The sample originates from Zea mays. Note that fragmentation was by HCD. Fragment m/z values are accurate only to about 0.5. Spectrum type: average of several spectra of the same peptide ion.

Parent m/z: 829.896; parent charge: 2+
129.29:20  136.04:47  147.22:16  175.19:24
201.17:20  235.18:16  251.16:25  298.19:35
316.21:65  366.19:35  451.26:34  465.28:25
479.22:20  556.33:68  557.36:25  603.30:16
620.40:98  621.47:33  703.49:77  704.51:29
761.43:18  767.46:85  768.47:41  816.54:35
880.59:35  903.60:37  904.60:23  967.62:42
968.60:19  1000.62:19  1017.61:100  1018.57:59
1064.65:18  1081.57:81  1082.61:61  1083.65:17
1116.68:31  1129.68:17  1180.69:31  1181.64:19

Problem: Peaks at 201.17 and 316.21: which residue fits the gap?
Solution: The two peaks differ by 115.04; this matches aspartate (D), residue mass 115.03.

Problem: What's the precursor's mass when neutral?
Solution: Result 1657.777 Da; calc: (m/z − 1.00728) × 2.

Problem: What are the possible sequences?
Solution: LSDYVNSIFPM[Oxidation]SNR
Confidence: confident

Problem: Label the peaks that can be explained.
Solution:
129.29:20[none]  136.04:47[Y immonium]  147.22:16[none]  175.19:24[y1]
201.17:20[b2]  235.18:16[none]  251.16:25[none]  298.19:35[b3-H2O]
316.21:65[b3]  366.19:35[none]  451.26:34[none]  465.28:25[none]
479.22:20[b4]  556.33:68[none]  557.36:25[none]  603.30:16[y5-NH3]
620.40:98[y5]  621.47:33[y5 M+1]  703.49:77[none]  704.51:29[none]
761.43:18[b7-H2O]  767.46:85[y6]  768.47:41[y6 M+1]  816.54:35[none]
880.59:35[y7]  903.60:37[none]  904.60:23[none]  967.62:42[y8]
968.60:19[y8 M+1]  1000.62:19[none]  1017.61:100[none]  1018.57:59[none]
1064.65:18[y9-NH3]  1081.57:81[y9]  1082.61:61[y9 M+1]  1083.65:17[none]
1116.68:31[none]  1129.68:17[none]  1180.69:31[y10]  1181.64:19[y10 M+1]

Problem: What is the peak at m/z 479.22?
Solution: That's b4 at m/z 479.22, in other words the first 4 residues (LSDY), charge 1+.

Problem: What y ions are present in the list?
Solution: y1, y5, y6, y7, y8, y9 and y10.

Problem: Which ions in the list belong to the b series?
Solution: b2, b3 and b4.